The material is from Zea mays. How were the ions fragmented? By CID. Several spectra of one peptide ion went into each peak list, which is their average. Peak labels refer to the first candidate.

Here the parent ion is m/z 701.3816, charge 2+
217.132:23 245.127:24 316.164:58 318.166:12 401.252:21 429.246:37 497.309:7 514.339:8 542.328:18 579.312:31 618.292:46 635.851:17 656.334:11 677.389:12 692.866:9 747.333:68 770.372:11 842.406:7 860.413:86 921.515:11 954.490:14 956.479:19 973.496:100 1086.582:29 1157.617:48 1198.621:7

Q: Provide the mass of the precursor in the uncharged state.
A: 1400.749 Da, obtained as 2 × (m/z − 1.00728).

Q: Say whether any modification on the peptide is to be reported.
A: No, there is none to report.

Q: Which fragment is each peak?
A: 217.132 is a2, 245.127 is b2, 316.164 is b3, 401.252 is a4, 429.246 is b4, 514.339 is a5, 542.328 is b5, 579.312 is y10^2, 618.292 is y5, 635.851 is y11^2, 692.866 is p-NH3^2, 747.333 is y6, 842.406 is y7-H2O, 860.413 is y7, 921.515 is b8, 956.479 is y8-NH3, 973.496 is y8, 1086.582 is y9, 1157.617 is y10, 1198.621 is b10

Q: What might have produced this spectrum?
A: MLAILLEHYNGK
Match confidence: 0.99

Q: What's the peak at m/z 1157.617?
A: It is y10 at m/z 1157.617: the last 10 residues (AILLEHYNGK), charge 1+.

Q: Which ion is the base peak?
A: You are looking at y8 at m/z 973.496, which corresponds to the last 8 residues (LLEHYNGK), charge 1+.